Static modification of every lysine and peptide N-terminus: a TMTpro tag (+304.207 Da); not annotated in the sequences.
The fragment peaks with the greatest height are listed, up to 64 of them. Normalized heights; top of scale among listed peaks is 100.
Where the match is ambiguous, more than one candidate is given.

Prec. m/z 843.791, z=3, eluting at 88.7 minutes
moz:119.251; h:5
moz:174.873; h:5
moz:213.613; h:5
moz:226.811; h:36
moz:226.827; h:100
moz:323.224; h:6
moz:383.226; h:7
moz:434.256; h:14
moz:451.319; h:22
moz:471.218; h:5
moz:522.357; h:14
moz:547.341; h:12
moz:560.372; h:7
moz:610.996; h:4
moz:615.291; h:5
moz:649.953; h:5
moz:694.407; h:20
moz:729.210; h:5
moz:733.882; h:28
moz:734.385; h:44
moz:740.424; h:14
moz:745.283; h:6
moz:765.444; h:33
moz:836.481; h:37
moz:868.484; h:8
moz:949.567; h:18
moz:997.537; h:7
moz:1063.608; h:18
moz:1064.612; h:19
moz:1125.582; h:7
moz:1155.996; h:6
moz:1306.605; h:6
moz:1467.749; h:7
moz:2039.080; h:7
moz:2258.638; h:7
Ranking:
  ELFAALNPPFEQQW[Dioxidation]AK	0.90
Modified residues: dioxidation on W14
Matched intensity: 56%
Bonds covered: 12 of 15
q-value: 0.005
Neutral mass: 2528.351 Da
Peak assignments: 434.256 (b1), 451.319 (y1), 522.357 (y2), 547.341 (b2), 694.407 (b3), 733.882 (y9 2+), 734.385 (y9 2+ isotope), 740.424 (y3), 765.444 (b4), 836.481 (b5), 868.484 (y4), 949.567 (b6), 1063.608 (b7), 1064.612 (b7 isotope), 1125.582 (y6)

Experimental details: Proteolytic enzyme: trypsin. MS instrument: Orbitrap Fusion Lumos.